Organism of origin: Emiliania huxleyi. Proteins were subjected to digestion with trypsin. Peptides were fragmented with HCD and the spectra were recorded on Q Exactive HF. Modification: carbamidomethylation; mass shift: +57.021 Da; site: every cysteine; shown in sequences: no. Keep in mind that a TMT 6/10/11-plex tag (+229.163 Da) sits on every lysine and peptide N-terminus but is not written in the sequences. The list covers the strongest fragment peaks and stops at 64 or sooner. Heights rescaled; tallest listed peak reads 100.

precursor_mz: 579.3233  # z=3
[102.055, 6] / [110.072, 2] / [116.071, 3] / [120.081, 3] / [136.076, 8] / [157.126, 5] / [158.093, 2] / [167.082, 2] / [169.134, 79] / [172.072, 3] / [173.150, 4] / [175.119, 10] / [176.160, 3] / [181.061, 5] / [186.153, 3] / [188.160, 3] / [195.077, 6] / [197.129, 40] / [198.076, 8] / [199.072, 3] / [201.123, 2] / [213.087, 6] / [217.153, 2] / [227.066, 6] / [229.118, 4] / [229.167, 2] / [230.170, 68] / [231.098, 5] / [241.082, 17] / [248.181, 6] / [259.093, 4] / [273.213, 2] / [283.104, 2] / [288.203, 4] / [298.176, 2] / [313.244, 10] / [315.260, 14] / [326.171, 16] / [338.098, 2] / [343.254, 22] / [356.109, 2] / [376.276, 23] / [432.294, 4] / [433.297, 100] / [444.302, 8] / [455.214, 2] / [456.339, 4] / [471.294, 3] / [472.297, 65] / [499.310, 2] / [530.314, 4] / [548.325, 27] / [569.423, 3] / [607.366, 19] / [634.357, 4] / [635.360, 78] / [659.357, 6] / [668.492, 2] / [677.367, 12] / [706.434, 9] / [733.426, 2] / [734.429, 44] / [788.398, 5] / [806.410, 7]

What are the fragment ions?
376.276 (y1 +K) | 433.297 (y2 +G) | 217.153 (y2^2+) | 548.325 (y3 +D) | 677.367 (y4 +E) | 806.410 (y5 +E) | 343.254 (b1 +I) | 472.297 (b2 +E) | 635.360 (b3 +Y) | 734.429 (b4 +V) | 530.314 (y3-H2O) | 659.357 (y4-H2O) | 788.398 (y5-H2O) | 315.260 (a1) | 444.302 (a2) | 607.366 (a3) | 706.434 (a4) | 169.134 (VP-CO internal) | 197.129 (VP internal) | 201.123 (VE-CO internal) | 229.118 (VE internal) | 231.098 (EE-CO internal) | 241.082 (EE-H2O internal) | 259.093 (EE internal) | 326.171 (PVE internal) | 455.214 (PVEE internal) | 102.055 (Imm-E) | 136.076 (Imm-Y) | 230.170 (intact tag)

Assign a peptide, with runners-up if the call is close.
IEYVPVEEDGK (99%)